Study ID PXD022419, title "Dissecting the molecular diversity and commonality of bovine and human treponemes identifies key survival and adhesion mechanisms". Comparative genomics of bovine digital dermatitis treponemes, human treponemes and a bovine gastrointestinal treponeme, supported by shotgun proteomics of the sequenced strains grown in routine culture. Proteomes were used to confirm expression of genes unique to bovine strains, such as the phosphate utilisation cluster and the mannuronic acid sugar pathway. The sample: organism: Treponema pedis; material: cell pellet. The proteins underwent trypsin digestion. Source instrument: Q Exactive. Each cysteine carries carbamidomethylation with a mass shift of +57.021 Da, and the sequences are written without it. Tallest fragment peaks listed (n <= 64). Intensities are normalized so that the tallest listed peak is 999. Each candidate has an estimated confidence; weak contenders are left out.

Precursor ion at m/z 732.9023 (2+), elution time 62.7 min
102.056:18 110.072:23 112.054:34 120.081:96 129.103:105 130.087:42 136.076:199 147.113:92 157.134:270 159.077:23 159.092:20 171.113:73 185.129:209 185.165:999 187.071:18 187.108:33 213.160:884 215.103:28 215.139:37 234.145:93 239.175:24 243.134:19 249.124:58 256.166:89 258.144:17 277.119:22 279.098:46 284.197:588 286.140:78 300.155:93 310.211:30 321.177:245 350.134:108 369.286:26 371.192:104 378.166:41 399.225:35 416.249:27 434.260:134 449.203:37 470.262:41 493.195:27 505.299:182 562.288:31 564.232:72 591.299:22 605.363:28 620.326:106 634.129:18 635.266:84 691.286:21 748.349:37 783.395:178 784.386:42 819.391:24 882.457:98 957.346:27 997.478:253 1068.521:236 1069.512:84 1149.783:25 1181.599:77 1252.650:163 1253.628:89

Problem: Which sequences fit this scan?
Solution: IVALADVYDALSSK
How sure: 0.99
Lower-ranked matches: none

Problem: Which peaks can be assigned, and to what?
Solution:
- y1-H2O, 129.103
- y1-NH3, 130.087
- Y immonium, 136.076
- y1, 147.113
- internal AL-CO, 157.134
- internal AD-CO, 159.077
- internal VA, 171.113
- internal AL, 185.129
- a2, 185.165
- internal AD, 187.071
- internal DV-CO, 187.108
- b2, 213.160
- internal DV, 215.103
- y2, 234.145
- internal ALA, 256.166
- internal YD, 279.098
- b3, 284.197
- internal ADV, 286.140
- internal LAD, 300.155
- y3, 321.177
- internal YDA, 350.134
- internal ALAD, 371.192
- internal DVY, 378.166
- internal LADV, 399.225
- y4-H2O, 416.249
- y4, 434.260
- internal ADVY, 449.203
- internal DVYD, 493.195
- y5, 505.299
- y6, 620.326
- y7, 783.395
- y8, 882.457
- y9, 997.478
- y10, 1068.521
- y11, 1181.599
- y12, 1252.650

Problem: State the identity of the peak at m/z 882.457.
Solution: The m/z 882.457 peak is y8, meaning the last 8 residues (VYDALSSK), charge 1+.

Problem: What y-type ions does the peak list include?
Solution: y1, y2, y3, y4, y5, y6, y7, y8, y9, y10, y11 and y12.

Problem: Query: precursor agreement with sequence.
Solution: Error in ppm: +2.0 (calculated m/z 732.9009).